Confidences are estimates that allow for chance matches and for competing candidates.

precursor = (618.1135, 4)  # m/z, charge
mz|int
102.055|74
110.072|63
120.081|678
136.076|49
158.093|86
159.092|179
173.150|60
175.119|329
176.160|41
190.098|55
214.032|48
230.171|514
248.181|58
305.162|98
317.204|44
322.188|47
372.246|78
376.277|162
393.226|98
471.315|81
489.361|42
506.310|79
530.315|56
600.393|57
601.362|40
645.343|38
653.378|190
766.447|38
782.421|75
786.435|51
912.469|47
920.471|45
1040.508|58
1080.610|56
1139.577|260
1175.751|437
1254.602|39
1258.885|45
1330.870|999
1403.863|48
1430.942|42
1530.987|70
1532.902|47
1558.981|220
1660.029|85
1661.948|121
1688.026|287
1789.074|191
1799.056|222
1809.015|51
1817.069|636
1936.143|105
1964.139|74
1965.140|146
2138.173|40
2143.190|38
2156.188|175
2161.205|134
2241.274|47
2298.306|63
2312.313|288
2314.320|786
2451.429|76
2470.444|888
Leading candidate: (+229.16)-SLK(+229.16)K(+229.16)ADVEEEFLAFR (confidence 0.99)
Mods: a TMT 6/10/11-plex tag on the N-terminus, a TMT 6/10/11-plex tag on K3 and a TMT 6/10/11-plex tag on K4
Chemical formula: C105[13C]12H188N23[15N]3O31
Intensity explained: 55%
Protein: Proliferation marker protein Ki-67 (MKI67, P46013)
Protein's organism: Homo sapiens
Observed mass: 2468.425 Da
Order not fixed by the main ion series: L2-A5
Fragment assignments: {"b6": 1330.870, "Imm-F": 120.081, "b10": 1817.069, "tag ion": 230.171, "y1": 175.119, "b9": 1688.026, "y9": 1139.577, "b10-H2O": 1799.056, "b8": 1558.981, "a10": 1789.074, "y5": 653.378, "b11 13C": 1965.140, "a11": 1936.143, "y2-NH3": 305.162, "y3": 393.226, "y1-NH3": 158.093, "a9": 1660.029, "y4": 506.310, "y6": 782.421, "b11": 1964.139, "Imm-E": 102.055, "a8": 1530.987, "y8": 1040.508, "y2": 322.188, "b1": 317.204, "y10": 1254.602}

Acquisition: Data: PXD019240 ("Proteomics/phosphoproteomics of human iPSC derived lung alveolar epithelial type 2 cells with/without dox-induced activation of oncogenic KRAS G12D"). Sample from Homo sapiens. Sample details: strain: iPSC line with NKX2-1 GFP and SFTPC tdTomato reporters; material: iPSC-derived alveolar epithelial type 2 cells; genotype: doxycycline-inducible KRAS G12D in AAVS1; extract: whole proteome; tmt mix: doxycycline vs vehicle. Protease used: trypsin. Which instrument? Q Exactive HF-X. Multiply charged fragments may be listed at their singly charged m/z, since the data were charge-deconvoluted.